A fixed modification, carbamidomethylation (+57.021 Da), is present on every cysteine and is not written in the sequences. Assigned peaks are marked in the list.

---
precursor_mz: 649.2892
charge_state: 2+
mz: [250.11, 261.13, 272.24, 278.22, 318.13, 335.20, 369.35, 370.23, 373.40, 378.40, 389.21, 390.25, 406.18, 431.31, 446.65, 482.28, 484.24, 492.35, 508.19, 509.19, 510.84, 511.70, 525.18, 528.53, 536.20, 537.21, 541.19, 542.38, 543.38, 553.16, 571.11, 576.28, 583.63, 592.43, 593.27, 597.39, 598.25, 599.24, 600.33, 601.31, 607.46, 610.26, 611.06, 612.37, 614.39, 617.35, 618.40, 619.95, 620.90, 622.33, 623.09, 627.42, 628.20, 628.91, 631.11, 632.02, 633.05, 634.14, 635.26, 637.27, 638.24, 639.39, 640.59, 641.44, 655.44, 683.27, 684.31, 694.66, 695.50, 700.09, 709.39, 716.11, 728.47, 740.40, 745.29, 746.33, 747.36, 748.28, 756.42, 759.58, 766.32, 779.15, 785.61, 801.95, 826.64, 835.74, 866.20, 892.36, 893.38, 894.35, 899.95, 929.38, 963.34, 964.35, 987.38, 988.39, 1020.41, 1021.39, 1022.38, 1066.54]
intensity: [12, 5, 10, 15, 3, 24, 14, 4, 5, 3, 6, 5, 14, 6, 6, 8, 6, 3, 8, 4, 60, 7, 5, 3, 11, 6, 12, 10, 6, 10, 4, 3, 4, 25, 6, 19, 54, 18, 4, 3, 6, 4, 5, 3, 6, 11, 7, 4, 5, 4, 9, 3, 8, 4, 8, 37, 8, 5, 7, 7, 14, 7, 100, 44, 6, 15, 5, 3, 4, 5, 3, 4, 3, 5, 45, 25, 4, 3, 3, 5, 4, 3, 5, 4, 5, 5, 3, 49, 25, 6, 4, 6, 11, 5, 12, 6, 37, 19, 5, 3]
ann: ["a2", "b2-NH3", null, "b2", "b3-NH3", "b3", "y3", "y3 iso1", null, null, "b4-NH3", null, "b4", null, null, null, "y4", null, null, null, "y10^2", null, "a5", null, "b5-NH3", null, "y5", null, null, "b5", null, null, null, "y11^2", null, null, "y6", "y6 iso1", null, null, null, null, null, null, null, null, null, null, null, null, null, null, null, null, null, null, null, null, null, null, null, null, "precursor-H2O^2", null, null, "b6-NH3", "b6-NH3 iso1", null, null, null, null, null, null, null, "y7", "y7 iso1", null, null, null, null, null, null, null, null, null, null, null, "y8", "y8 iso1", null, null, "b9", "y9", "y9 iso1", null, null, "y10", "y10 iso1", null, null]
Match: NYGAFFGGDHGR
Match probability: 99%
Mods: none
Monoisotopic mass: 1296.5636 Da
Precursor error: +0.2 ppm
Intensity explained: 58%
Precursor neutral mass: 1296.564 Da
Stretches of unproven order: H10-R12

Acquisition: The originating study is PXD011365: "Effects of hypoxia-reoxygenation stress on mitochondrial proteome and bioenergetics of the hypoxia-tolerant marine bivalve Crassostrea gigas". The sample originates from Magallana gigas. The sample: material: gill mitochondria; extract: phosphoprotein-enriched mitochondrial proteins. The protease here was trypsin. Fragment m/z values are accurate only to about 0.5.